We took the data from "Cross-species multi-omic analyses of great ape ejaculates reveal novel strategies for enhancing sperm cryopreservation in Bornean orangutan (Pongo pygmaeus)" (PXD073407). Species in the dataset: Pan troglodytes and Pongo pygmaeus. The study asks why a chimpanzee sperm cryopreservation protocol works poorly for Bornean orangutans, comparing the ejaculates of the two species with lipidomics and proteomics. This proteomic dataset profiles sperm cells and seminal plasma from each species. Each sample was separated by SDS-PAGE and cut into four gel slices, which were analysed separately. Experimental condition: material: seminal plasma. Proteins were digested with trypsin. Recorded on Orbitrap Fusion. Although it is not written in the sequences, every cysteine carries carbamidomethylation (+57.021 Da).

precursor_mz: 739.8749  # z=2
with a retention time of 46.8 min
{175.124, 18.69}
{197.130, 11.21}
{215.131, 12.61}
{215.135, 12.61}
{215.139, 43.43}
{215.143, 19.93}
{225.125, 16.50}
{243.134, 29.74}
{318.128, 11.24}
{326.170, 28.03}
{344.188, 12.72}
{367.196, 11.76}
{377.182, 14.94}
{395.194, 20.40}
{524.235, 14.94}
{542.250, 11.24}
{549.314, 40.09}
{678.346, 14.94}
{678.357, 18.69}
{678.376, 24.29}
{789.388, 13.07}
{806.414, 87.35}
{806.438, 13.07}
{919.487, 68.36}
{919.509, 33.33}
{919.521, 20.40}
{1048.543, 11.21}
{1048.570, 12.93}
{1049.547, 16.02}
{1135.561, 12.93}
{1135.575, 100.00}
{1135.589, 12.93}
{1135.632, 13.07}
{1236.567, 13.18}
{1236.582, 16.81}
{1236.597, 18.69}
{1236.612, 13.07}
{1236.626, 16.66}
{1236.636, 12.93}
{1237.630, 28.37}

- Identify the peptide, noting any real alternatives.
  ELTSELQENFIR [99%]

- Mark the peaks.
  549.314 -> y_4, 678.357 -> y_5, 806.414 -> y_6, 919.509 -> y_7, 1048.543 -> y_8, 1135.575 -> y_9, 1236.626 -> y_10, 243.134 -> b_2, 789.388 -> y_6-NH3, 395.194 -> y_6-NH3²⁺, 225.125 -> b_2-H2O, 326.170 -> b_3-H2O, 542.250 -> b_5-H2O, 215.139 -> a_2, 318.128 -> internal TSE

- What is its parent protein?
  Lipocalin 2 (LCN2, A0A2I3S0N6, Pan troglodytes), residues 205 to 216.

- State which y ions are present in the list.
  y4, y5, y6, y7, y8, y9 and y10.

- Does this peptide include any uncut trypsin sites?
  None were missed.

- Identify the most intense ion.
  m/z 1135.575 = y_9; the last 9 residues (SELQENFIR), charge 1+.